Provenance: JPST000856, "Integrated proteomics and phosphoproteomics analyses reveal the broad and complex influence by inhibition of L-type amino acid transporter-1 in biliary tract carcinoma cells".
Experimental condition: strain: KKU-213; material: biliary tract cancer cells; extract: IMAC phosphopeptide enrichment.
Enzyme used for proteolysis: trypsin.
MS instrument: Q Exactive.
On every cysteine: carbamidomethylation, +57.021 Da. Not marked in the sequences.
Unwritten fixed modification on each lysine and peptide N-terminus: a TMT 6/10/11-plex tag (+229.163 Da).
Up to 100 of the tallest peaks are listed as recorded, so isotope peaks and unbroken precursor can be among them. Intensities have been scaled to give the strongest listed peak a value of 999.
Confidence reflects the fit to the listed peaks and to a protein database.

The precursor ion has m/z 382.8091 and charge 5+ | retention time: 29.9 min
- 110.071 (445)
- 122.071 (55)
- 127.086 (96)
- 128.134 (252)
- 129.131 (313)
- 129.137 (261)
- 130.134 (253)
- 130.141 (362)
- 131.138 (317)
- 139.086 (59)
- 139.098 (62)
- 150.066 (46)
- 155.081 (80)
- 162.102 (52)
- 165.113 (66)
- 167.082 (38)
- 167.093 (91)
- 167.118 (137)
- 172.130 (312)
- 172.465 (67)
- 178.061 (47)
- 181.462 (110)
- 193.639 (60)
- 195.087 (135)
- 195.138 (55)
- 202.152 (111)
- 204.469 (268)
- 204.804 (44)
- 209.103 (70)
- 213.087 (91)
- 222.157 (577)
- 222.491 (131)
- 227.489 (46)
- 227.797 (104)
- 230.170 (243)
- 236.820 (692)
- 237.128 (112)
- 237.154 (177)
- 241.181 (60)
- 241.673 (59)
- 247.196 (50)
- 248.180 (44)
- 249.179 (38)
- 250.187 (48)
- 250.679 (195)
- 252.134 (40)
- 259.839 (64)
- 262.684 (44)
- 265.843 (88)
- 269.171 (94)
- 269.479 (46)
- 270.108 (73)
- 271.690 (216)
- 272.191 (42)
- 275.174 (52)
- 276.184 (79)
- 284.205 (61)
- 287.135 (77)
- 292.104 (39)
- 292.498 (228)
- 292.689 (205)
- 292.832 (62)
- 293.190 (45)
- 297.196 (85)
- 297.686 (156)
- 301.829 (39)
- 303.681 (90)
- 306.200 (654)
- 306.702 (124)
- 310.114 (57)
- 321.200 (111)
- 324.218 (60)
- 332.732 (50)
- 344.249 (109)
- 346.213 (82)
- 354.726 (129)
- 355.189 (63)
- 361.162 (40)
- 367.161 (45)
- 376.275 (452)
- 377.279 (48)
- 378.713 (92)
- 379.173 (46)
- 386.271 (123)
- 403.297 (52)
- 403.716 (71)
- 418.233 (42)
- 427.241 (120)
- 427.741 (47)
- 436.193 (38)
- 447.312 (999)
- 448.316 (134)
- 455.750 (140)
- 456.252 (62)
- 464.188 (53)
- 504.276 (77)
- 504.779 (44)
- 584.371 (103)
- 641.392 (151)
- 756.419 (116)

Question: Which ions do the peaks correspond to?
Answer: 110.071 imm(H), 127.086 internal-PG-CO, 128.134 tag reporter, 129.131 tag reporter, 129.137 tag reporter, 130.134 tag reporter, 130.141 tag reporter, 131.138 tag reporter, 155.081 internal-PG, 167.093 internal-GH-CO, 181.462 b2+++, 193.639 b1++, 195.087 internal-GH, 209.103 internal-HA, 213.087 internal-PD, 230.170 cleaved tag, 237.128 b3+++, 252.134 internal-PPG, 262.684 b2-H2O++, 269.479 b4+++, 270.108 internal-GPD, 271.690 b2++, 272.191 b2++ isotope, 292.689 y3++, 293.190 y3++ isotope, 301.829 b5+++, 306.200 b3-H3PO4++, 306.702 b3-H3PO4++ isotope, 310.114 internal-DGH, 321.200 y4++, 354.726 b4-H3PO4++, 355.189 b3++, 367.161 internal-PGPD, 376.275 y1+, 377.279 y1+ isotope, 378.713 y5++, 386.271 b1+, 403.716 b4++, 418.233 y6-H2O++, 427.241 y6++, 427.741 y6++ isotope, 447.312 y2+, 448.316 y2+ isotope, 455.750 y7++, 456.252 y7++ isotope, 504.276 y8++, 504.779 y8++ isotope, 584.371 y3+, 641.392 y4+, 756.419 y5+

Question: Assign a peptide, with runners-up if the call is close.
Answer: RRS[+79.9663]PPPGPDGHAK
Probability: 99%

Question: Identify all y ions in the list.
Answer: y1, y2, y3, y4, y5, y6, y7 and y8.

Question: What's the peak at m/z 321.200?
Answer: m/z 321.200, ion y4++, the last 4 residues (GHAK), charge 2+.